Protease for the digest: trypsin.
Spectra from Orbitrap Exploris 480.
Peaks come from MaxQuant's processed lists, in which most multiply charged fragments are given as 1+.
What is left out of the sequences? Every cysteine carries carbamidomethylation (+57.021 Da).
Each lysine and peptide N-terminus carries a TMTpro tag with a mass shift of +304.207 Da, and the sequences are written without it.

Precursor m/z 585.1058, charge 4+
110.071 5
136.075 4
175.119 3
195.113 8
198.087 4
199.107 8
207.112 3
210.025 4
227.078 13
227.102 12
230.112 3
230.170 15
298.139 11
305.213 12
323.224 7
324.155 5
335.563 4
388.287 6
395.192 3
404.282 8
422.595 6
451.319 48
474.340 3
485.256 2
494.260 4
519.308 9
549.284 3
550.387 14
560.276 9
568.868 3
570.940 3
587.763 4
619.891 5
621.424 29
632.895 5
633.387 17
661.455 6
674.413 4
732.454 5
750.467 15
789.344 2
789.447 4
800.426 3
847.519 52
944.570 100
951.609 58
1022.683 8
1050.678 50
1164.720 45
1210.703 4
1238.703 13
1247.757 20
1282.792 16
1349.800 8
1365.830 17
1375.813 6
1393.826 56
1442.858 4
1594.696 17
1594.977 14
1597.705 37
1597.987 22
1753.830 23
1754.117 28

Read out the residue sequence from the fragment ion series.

The precursor appears at m/z 585.1058 with charge 4+; its neutral mass is 2336.394 Da.

Stepping through the y ions from the C-terminus, beginning from water plus a proton (19.018):
y1 451.319: +432.301 = K(+304.21)
y2 550.387: +99.068 = V
y3 621.424: +71.037 = A
y4 750.467: +129.043 = E
y5 847.519: +97.052 = P
y6 944.570: +97.051 = P
From the final y ion to the whole peptide (MH+): 1392.83 = an unresolved gap

b-ion series, N-terminus onward, starting at 1.007 (a proton):
b1 404.282: +403.275 = V with the terminal +304.21
b2 519.308: +115.026 = D
b3 951.609: +432.301 = K(+304.21)
b4 1050.678: +99.069 = V
b5 1164.720: +114.042 = N
b7 1393.826: +229.106 = a gap that may be Q + T (this step gives no order)

These steps get as far as VDKVN<gap 229.106>PPEAVK, leaving the gaps open.

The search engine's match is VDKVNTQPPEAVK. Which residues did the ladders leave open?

- TQ: calculated 229.106, observed 229.106
The peptide's calculated mass is 2336.389 Da.

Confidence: very strong
Identified fragments:
ion	m/z
int PP	195.113
int PE-28	199.107
int PE	227.102
int TQ	230.112
int PEA	298.139
intact tag	305.213
int PPE	324.155
int PPEA	395.192
b1	404.282
y1	451.319
int PPEAV	494.260
b2	519.308
y2	550.387
y3	621.424
b6^2+	633.387
y4-18	732.454
y4	750.467
y5	847.519
y6	944.570
b3	951.609
a4	1022.683
b4	1050.678
b5	1164.720
b6-18	1247.757
a7	1365.830
b7-18	1375.813
b7	1393.826